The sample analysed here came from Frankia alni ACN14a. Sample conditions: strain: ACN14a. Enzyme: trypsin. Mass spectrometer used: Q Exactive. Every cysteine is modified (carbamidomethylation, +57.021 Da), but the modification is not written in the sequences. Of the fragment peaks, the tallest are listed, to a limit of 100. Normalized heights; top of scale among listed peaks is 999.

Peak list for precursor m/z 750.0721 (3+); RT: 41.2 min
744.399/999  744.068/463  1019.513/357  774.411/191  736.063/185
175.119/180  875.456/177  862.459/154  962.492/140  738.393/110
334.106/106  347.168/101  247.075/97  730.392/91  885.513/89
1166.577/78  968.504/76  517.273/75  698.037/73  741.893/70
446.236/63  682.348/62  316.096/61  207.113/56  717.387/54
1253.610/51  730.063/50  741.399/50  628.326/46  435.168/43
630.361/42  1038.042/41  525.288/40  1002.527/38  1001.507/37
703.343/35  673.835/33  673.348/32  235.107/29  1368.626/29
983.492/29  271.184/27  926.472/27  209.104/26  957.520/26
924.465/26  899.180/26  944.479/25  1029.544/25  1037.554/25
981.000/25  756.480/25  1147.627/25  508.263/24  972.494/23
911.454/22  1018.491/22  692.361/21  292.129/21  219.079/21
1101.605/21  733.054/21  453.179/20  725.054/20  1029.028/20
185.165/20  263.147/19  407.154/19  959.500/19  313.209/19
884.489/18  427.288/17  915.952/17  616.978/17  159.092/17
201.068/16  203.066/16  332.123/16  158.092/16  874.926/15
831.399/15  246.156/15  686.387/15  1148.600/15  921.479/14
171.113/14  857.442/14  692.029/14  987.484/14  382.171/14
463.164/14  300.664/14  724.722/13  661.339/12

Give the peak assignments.
175.119 = y1 +R | 756.480 = y7 | 885.513 = y8 +E | 1147.627 = y10 +FD | 862.459 = y15++ | 968.504 = y17++ +PD | 698.037 = y18+++ +R | 313.209 = b2 +RR | 525.288 = b4 +PD | 263.147 = b4++ | 1101.605 = b9 | 682.348 = b11++ +FD | 874.926 = b15++ | 924.465 = b16++ +V | 981.000 = b17++ +L | 1037.554 = b18++ +I | 158.092 = y1-NH3 | 911.454 = y16-NH3++ | 959.500 = y17-H2O++ | 1038.042 = y18-NH3++ | 508.263 = b4-NH3 | 673.348 = b11-H2O++ | 673.835 = b11-NH3++ | 915.952 = b16-NH3++ | 972.494 = b17-NH3++ | 1029.028 = b18-NH3++ | 744.068 = precursor-H2O+++ | 744.399 = precursor-NH3+++ | 171.113 = AV internal

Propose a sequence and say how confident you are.
RRPDGSYIRFDENAAVLIR (confidence 0.99)
Probable co-eluting peptide: MDSFGSTGSLAVGDR [z=2] - 247.075 = b2 | 334.106 = b3 | 347.168 = y3 | 446.236 = y4 | 517.273 = y5 | 630.361 = y6 | 717.387 = y7 | 774.411 = y8 | 875.456 = y9 | 962.492 = y10 | 1019.513 = y11 | 1166.577 = y12 | 1253.610 = y13